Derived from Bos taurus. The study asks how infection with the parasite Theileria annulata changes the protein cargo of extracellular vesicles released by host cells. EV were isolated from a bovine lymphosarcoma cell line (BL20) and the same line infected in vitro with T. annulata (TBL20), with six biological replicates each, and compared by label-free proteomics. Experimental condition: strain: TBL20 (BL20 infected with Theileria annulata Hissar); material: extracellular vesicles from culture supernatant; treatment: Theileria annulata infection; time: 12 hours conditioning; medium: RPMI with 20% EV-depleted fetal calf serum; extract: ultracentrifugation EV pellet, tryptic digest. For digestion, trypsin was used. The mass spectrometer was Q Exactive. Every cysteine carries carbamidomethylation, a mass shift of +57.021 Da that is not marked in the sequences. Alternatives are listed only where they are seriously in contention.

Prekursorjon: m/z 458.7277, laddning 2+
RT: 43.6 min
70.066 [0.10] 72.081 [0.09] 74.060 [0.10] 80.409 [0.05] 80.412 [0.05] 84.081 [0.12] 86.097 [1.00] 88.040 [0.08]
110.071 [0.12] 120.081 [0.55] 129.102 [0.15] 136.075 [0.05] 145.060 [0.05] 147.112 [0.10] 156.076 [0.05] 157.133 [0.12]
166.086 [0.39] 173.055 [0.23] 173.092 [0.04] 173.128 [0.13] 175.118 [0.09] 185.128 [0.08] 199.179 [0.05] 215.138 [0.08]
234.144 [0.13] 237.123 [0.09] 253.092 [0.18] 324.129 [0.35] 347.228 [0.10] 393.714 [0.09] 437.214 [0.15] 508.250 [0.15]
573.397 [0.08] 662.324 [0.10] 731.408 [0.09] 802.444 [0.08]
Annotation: {"y1": 166.086, "y2": 237.123, "b2": 253.092, "b3": 324.129, "b4": 437.214, "b5": 508.250, "b7-H2O": 662.324, "a1": 88.040, "int(AI-CO)": 157.133, "int(AT)": 173.092, "int(AI)": 185.128, "T immonium": 74.060, "L/I immonium": 86.097, "H immonium": 110.071, "F immonium": 120.081}
Peptide matches:
- DHAIAATAF, 0.99
Molecular formula: C41H61N11O13
Monoisotopic mass: 915.4450 Da
Error: -4.6 ppm
Share of listed intensity explained: 64%
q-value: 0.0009
Observed mass: 915.441 Da
Specificity: one end was not made by the enzyme
Order not fixed by the main ion series: D1-H2, A6-T7